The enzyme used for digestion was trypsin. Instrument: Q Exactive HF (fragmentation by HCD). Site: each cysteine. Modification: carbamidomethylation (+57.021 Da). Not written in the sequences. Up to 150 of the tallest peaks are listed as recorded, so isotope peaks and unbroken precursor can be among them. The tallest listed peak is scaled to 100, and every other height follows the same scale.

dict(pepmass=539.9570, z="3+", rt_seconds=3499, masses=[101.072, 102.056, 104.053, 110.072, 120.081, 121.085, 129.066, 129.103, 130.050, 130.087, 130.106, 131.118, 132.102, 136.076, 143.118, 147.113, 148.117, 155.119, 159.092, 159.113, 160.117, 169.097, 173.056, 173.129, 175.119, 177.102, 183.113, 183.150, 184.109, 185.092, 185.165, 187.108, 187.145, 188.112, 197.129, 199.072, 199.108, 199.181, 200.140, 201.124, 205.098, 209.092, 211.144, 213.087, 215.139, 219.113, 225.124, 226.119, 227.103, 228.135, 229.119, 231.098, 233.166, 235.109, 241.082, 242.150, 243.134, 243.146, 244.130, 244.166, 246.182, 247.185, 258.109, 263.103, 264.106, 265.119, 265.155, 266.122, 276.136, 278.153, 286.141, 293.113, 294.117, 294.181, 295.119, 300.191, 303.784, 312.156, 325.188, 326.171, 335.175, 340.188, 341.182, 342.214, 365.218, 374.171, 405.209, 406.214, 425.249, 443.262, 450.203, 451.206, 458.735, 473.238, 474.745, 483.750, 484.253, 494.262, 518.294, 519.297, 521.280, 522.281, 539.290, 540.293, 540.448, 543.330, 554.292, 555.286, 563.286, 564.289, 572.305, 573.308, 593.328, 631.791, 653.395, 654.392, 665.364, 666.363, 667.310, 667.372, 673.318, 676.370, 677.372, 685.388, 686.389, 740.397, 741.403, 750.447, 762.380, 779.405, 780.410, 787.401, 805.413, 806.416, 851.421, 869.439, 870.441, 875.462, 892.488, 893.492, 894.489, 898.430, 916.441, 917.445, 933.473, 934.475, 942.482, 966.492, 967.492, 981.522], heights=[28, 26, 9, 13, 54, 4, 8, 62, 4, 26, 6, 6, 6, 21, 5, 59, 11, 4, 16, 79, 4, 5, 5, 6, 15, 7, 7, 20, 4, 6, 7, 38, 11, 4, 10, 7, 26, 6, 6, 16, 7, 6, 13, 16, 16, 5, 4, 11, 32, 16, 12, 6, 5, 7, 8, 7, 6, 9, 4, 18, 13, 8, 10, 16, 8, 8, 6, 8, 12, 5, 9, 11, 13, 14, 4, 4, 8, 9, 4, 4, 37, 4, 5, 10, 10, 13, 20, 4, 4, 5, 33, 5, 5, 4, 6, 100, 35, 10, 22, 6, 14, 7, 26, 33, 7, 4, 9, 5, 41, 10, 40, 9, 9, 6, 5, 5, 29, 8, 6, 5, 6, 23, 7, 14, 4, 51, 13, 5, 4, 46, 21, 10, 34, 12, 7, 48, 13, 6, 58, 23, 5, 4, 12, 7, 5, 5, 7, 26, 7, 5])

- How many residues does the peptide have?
  The peptide is 14 residues long.

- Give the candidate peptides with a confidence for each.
  - NKVTELQEIIDGMK, 99%

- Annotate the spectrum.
  101.072 -> immonium Q; 102.056 -> immonium E; 104.053 -> immonium M; 129.103 -> y(1)-H2O+; 130.087 -> y(1)-NH3+; 130.106 -> y(1)-H2O+ isotope; 147.113 -> y(1)+; 148.117 -> y(1)+ isotope; 226.119 -> b(2)-NH3+; 243.146 -> b(2)+; 278.153 -> y(2)+; 286.141 -> int(IDG); 325.188 -> b(3)-NH3+; 335.175 -> y(3)+; 342.214 -> b(3)+; 425.249 -> b(4)-H2O+; 443.262 -> b(4)+; 450.203 -> y(4)+; 451.206 -> y(4)+ isotope; 554.292 -> b(5)-H2O+; 563.286 -> y(5)+; 564.289 -> y(5)+ isotope; 572.305 -> b(5)+; 573.308 -> b(5)+ isotope; 676.370 -> y(6)+; 677.372 -> y(6)+ isotope; 685.388 -> b(6)+; 686.389 -> b(6)+ isotope; 787.401 -> y(7)-H2O+; 805.413 -> y(7)+; 806.416 -> y(7)+ isotope; 916.441 -> y(8)-NH3+; 917.445 -> y(8)-NH3+ isotope; 933.473 -> y(8)+; 934.475 -> y(8)+ isotope; 942.482 -> b(8)+
Apparently also in the isolation window: LPEFVEAFK (2+), giving 211.144 -> b(2)+; 294.181 -> y(2)+; 340.188 -> b(3)+; 365.218 -> y(3)+; 494.262 -> y(4)+; 593.328 -> y(5)+; 740.397 -> y(6)+; 869.439 -> y(7)+; 966.492 -> y(8)+